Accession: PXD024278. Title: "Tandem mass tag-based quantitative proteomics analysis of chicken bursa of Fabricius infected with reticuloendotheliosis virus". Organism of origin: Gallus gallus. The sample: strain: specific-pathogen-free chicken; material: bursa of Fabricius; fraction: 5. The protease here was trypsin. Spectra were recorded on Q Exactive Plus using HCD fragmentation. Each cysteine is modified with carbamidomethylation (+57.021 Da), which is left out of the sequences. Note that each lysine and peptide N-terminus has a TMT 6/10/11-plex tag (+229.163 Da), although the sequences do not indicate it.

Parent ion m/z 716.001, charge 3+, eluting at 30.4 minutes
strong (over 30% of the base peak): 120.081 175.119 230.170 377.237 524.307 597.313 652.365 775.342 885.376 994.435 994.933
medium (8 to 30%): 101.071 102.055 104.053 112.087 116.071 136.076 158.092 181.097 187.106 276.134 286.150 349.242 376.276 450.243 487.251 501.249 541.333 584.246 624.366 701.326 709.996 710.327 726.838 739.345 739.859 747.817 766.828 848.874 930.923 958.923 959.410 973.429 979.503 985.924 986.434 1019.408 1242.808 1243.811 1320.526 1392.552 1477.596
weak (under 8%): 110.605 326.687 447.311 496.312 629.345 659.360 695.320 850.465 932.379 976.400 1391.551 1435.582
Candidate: not identified